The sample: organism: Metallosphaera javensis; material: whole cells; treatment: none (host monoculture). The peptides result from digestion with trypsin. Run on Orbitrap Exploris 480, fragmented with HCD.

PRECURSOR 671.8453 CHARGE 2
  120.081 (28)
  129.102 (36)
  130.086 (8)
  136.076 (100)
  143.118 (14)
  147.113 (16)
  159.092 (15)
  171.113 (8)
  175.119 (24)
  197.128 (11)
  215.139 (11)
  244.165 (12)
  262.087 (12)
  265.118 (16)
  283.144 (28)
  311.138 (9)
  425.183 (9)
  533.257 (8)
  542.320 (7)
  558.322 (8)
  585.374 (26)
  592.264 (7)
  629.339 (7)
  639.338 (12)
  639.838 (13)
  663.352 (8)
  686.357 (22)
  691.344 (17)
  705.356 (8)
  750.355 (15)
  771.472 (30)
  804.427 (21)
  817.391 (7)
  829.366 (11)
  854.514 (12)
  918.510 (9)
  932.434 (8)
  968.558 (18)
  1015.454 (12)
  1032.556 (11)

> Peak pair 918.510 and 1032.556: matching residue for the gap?
The two peaks differ by 114.046; this matches asparagine (N), residue mass 114.043.

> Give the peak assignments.
immonium Y: 136.076
y7: 771.472
immonium F: 120.081
a2: 283.144
y5: 585.374
y1: 175.119
y9-CH4SO: 968.558
int NM(+15.99): 262.087
y8-CH4SO: 854.514
y9: 1032.556
y8: 918.510
b3: 425.183
b2: 311.138

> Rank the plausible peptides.
1. YFNM(+15.99)VSPSLIR | 0.99